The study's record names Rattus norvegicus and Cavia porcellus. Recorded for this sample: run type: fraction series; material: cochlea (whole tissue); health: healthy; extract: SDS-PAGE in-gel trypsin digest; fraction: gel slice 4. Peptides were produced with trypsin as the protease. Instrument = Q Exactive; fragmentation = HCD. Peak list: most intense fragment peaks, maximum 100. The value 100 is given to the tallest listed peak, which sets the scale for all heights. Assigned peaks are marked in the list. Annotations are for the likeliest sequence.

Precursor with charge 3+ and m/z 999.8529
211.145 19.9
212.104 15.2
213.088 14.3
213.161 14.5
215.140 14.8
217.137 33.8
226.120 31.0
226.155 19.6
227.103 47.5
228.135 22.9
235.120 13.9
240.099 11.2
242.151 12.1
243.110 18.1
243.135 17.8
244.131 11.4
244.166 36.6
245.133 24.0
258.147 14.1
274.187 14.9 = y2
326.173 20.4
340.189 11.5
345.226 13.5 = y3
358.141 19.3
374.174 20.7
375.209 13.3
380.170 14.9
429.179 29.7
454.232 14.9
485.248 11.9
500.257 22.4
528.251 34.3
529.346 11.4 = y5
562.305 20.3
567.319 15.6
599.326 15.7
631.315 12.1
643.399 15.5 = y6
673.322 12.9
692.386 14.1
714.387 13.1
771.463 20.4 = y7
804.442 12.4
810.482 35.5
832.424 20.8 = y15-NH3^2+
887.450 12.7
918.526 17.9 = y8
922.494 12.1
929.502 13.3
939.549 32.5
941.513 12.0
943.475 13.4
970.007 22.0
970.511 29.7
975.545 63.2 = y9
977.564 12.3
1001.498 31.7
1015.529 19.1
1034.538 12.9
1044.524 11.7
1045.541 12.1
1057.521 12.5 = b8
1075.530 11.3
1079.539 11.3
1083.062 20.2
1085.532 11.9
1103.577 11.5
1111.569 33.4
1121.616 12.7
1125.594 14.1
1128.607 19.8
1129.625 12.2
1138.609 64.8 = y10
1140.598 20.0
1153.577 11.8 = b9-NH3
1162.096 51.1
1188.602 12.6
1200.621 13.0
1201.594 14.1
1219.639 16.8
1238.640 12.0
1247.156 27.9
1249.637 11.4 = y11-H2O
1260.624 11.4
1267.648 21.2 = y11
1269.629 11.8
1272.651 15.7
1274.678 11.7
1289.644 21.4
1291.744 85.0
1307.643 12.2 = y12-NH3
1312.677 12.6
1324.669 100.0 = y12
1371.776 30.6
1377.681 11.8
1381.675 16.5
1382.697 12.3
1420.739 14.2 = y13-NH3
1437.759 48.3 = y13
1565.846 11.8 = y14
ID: [+57.0215]-KLVQQNC[+57.0215]ELFDKLGEYGFQNALAVR
Conf.: 55%
Alternatives: KLVQQNC[+57.0215]E[+57.0215]LFDKLGEYGFQNALAVR, 10%
Observed mass: 2996.537 Da